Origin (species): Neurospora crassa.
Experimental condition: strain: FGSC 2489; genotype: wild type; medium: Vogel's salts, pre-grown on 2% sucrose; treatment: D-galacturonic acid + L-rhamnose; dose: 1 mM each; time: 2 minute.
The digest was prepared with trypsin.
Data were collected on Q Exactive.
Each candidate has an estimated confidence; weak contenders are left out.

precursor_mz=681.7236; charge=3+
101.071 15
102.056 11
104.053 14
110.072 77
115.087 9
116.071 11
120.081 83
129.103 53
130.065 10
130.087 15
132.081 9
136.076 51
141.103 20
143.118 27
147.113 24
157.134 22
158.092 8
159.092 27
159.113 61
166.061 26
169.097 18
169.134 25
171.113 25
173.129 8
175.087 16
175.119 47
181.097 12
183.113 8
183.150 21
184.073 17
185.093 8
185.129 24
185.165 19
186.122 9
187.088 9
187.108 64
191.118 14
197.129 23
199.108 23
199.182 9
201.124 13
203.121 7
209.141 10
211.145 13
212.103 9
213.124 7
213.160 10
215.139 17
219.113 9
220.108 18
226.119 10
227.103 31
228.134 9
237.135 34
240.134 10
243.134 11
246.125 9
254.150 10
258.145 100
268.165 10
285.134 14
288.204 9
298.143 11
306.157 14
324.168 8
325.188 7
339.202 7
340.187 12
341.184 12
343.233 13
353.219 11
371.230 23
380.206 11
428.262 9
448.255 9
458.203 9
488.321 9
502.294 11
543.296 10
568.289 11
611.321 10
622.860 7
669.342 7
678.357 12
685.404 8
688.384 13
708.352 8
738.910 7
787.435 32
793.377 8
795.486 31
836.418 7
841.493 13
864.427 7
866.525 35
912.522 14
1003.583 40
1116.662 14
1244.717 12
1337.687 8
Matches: {"SVALVPTMGALHAGHLSLIR": "99%"}
Modifications: none
Molecular formula: C91H155N27O24S
Precursor mass error: +1.5 ppm
Cleavages seen: 14 of 19
Protein: Pantoate--beta-alanine ligase (pan-4, Q7S8P2)
Protein positions: 124-143
Taxon: Neurospora crassa
Residues the ladder does not order: S1-V2, G9-A10, G14-L16, S17-L18
Annotated peaks: 104.053 (immonium M) | 110.072 (immonium H) | 158.092 (y1-NH3) | 159.113 (a2) | 169.097 (b2-H2O) | 175.119 (y1) | 187.108 (b2) | 240.134 (b3-H2O) | 258.145 (b3) | 288.204 (y2) | 343.233 (a4) | 353.219 (b4-H2O) | 371.230 (b4) | 488.321 (y4) | 502.294 (y9^2) | 622.860 (y12^2) | 688.384 (y13^2) | 738.910 (y14^2) | 787.435 (y15^2) | 795.486 (y7) | 866.525 (y8) | 1003.583 (y9) | 1116.662 (y10) | 1244.717 (y12)